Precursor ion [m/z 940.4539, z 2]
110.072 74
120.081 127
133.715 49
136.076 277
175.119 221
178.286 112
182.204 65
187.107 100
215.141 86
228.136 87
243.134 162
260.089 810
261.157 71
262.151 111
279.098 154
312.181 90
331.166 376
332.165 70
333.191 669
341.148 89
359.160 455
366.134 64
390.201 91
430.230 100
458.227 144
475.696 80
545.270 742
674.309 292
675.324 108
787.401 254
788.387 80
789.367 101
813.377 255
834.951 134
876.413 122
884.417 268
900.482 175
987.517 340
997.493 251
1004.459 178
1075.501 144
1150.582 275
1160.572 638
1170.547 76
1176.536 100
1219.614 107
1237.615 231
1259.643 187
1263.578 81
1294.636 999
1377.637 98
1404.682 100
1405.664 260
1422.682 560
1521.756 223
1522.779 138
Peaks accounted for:
175.119 y1 +R
312.181 y2 +H
675.324 y5 +AYE
789.367 y7 +GG
876.413 y8 +S
1004.459 y10 +GA
1075.501 y11 +A
1176.536 y12 +T
1263.578 y13 +S
1377.637 y14 +N
243.134 b2 +EL
390.201 b3 +F
787.401 b7-H2O
788.387 b7-NH3
1422.682 b15-NH3
215.141 a2
110.072 immonium H
120.081 immonium F
136.076 immonium Y
Top candidate: ELFLNSTAGASGGAYEHR
Confidence in the match: almost certain
Mass error: +3.8 ppm; Matched intensity: 24%; From protein: Heterogeneous nuclear ribonucleoprotein H (Hnrnph1, O35737); Residues: 358-375; Species: Mus musculus; Precursor neutral mass: 1878.893 Da; Cleavage: one end was not made by the enzyme; Stretches of unproven order: E1-L2, G9-A10, A14-E16

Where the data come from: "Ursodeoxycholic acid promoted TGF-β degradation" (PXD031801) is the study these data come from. The sample analysed here came from Mus musculus. Sample details: strain: HEK293T; material: immunoprecipitate from cells. The enzyme used for digestion was trypsin. Recorded with HCD fragmentation (instrument: Orbitrap Fusion Lumos).